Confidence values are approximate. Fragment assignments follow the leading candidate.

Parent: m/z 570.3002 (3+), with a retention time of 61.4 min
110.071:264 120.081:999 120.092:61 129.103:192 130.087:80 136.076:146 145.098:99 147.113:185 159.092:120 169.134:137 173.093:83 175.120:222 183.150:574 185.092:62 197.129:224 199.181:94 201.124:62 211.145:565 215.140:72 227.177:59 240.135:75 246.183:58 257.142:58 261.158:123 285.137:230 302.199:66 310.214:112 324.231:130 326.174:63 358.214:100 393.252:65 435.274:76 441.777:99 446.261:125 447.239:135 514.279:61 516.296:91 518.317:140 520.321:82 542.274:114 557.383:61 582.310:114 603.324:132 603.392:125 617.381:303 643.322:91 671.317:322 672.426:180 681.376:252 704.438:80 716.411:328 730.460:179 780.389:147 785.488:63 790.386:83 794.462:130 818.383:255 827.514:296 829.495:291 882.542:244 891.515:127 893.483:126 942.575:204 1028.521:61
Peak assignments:
175.120: y1
435.274: y3
582.310: y4
681.376: y5
794.462: y6
891.515: y7
446.261: y7²⁺
285.137: b2
542.274: b5
671.317: b6
818.383: b7
1028.521: b9
617.381: y5-CH4SO
730.460: y6-CH4SO
827.514: y7-CH4SO
257.142: a2
514.279: a5
643.322: a6
790.386: a7
358.214: int(FPL)
110.071: imm H
120.081: imm F
Top hit: FHSGLEFPLVM[+15.9949]FIR
Assignment confidence: 0.99
Alternative assignments: none
Calculated mass: 1707.8807 Da
Precursor error: -1.1 ppm
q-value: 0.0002
Observed mass: 1707.879 Da
Residues the ladder does not order: F1-H2, S3-L5, F12-I13
Further peaks fit a co-eluting peptide: VPLILGVWGGK [z=2] - y1 147.113, b2 197.129, y3 261.158, b3 310.214, y4 447.239, y6 603.324, y7 716.411, y8 829.495, y9 942.575

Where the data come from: Proteins were digested with trypsin. The peptide ions were fragmented by HCD.